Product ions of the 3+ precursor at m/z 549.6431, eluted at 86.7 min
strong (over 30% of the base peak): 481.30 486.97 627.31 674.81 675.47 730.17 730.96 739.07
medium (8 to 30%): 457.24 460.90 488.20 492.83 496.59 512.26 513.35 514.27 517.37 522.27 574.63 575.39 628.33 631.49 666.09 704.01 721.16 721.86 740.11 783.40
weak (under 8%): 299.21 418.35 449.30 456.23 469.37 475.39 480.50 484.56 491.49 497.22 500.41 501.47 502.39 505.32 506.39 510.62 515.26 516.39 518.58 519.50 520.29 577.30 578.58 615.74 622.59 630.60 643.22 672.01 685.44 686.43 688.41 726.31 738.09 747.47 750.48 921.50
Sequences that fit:
* AVQSLDK[Label:13C(6)15N(2)]NGVDLLMK[Label:13C(6)15N(2)] (confidence 0.99)
PTMs: a heavy SILAC label on K7 and a heavy SILAC label on K15 | Formula: C58[13C]12H123N15[15N]4O23S | Theoretical neutral mass: 1645.9044 Da | Error: +1.9 ppm | Share of listed intensity explained: 36% | Cleavages seen: 10 of 14 | Protein: Actin-related protein 2/3 complex subunit 5 (ARPC5, O15511) | Position in protein: 94-108 | Protein's organism: Homo sapiens | Measured neutral mass: 1645.907 Da | Order not shown by the fragments: A1-V2, L12-K15
Interpreted peaks:
m/z 512.26: y4
m/z 627.31: y5
m/z 726.31: y6
m/z 783.40: y7
m/z 449.30: y8++
m/z 517.37: y9++
m/z 574.63: y10++
m/z 631.49: y11++
m/z 674.81: y12++
m/z 739.07: y13++
m/z 299.21: b3
m/z 750.48: b7
m/z 921.50: b9
m/z 666.09: y12-H2O++
m/z 481.30: b5-H2O
m/z 628.33: y5 isotope

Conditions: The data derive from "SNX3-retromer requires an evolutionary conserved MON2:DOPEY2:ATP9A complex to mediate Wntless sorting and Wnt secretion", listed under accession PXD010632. Sample species: Homo sapiens. The sample: strain: RPE-1; material: cell lysate; extract: GFP nanotrap immunoprecipitation; silac channels: GFP (light), GFP-SNX3 (medium), GFP-SNX12 (heavy). Protease used: trypsin. Instrument = LTQ Orbitrap Velos; fragmentation = CID. Fragment m/z values are accurate only to about 0.5.